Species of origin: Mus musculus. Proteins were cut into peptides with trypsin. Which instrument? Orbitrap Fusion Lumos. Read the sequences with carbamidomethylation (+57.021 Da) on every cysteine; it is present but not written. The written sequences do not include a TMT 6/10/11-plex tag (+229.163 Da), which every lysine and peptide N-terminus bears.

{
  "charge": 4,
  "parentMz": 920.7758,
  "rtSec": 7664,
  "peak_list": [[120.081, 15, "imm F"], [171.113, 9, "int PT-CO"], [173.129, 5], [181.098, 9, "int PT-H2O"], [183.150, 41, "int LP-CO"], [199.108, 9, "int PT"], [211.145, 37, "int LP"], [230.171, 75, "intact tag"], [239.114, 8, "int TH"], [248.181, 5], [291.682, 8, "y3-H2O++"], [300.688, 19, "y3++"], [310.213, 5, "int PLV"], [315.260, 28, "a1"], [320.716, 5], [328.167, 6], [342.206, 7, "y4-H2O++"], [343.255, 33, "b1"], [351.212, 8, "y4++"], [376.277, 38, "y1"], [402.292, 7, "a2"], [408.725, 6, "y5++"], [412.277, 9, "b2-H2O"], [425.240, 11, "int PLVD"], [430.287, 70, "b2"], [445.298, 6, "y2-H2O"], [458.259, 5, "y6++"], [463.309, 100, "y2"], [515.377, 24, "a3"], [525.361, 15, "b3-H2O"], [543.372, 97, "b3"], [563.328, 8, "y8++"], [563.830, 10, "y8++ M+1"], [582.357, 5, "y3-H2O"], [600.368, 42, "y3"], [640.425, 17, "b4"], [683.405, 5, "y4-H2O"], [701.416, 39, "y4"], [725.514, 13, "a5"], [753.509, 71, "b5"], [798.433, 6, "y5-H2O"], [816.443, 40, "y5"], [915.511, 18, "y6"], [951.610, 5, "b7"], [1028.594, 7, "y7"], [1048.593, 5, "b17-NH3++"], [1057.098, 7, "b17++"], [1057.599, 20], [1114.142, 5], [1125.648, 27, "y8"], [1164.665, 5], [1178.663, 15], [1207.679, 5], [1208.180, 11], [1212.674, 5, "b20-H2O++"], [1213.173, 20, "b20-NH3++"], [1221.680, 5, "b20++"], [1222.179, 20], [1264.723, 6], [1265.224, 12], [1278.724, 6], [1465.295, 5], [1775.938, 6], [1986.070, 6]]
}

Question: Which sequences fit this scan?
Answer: ISLPLPTFSSLNLRETNLESLPLVDTHSK
Confidence in the match: near certain
Not ruled out: none close

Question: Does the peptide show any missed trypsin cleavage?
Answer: Yes; the enzyme missed 1, after R14.

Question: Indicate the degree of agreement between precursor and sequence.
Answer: Error in ppm: +3.8 (calculated m/z 920.7723).

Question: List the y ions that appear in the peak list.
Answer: y1, y2, y3, y4, y5, y6, y7 and y8.

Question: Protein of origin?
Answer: Vimentin (Vim, P20152), residues 411 to 439.